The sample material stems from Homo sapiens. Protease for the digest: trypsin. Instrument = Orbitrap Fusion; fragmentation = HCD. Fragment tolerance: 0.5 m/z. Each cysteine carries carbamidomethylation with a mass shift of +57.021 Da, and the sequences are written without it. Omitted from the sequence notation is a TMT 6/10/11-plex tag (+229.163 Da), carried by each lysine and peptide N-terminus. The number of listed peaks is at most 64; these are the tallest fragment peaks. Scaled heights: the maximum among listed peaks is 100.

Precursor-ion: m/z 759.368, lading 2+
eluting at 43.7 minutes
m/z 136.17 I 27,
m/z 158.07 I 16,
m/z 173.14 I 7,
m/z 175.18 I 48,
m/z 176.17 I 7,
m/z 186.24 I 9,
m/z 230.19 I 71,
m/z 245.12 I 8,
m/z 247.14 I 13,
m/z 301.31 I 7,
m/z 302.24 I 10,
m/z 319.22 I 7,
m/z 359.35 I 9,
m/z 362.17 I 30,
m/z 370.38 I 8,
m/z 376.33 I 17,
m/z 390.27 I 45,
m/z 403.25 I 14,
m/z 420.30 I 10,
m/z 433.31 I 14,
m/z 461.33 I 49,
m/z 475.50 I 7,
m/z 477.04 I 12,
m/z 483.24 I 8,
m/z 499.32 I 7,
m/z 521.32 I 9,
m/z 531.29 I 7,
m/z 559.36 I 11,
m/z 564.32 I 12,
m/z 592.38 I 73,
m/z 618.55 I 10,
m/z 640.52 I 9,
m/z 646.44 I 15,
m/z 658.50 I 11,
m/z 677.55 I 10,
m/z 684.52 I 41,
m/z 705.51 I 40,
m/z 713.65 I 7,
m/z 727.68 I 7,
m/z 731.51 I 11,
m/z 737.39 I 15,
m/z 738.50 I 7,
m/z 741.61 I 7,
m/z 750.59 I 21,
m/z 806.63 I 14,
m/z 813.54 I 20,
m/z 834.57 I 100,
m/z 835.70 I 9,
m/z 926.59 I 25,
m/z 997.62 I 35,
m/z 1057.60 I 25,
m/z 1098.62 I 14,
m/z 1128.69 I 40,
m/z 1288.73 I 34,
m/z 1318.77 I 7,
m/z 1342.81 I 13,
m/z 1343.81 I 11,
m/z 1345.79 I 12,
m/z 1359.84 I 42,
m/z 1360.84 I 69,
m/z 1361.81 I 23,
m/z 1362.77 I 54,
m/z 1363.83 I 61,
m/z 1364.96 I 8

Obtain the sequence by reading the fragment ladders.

With a charge of 2+, the precursor at m/z 759.368 amounts to 1516.721 Da as a neutral molecule.

From the C-terminus, the y series, with water plus one proton (19.018) as its origin:
y1 175.18: +156.16 = R
y3 319.22: +144.04 = possibly G + S
y4 420.30: +101.08 = T
y5 521.32: +101.02 = T
y6 684.52: +163.20 = Y
y7 813.54: +129.02 = E
y8 926.59: +113.05 = L/I
y9 1057.60: +131.01 = M
y10 1128.69: +71.09 = A
Last y ion to whole peptide (MH+): 389.04 = C(+57.02) with the terminal +229.16

Beginning at a proton (1.007), read the b ions from the N-terminus:
b1 390.27: +389.26 = C(+57.02) with the terminal +229.16
b2 461.33: +71.06 = A
b3 592.38: +131.05 = M
b4 705.51: +113.13 = L/I
b5 834.57: +129.06 = E
b6 997.62: +163.05 = Y
b7 1098.62: +101.00 = T

From these steps alone: CAMLEYTT{144.04}R. L is written for L/I.

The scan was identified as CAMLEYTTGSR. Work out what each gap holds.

GS accounts for the 144.04 gap (calc. 144.053).
Total: 1516.722 Da calculated, 1516.721 Da from the precursor.

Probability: 99%
Marked peaks:
834.57: b5
592.38: b3
461.33: b2
175.18: y1
390.27: b1
684.52: y6
705.51: b4
1128.69: y10
997.62: b6
136.17: imm(Y)
926.59: y8
1057.60: y9
750.59: precursor-H2O++
813.54: y7
433.31: a2
403.25: y4-NH3
1098.62: b7
564.32: a3
677.55: a4
302.24: y3-NH3
420.30: y4
835.70: b5 M+1
521.32: y5
245.12: y2-NH3
319.22: y3
301.31: y3-H2O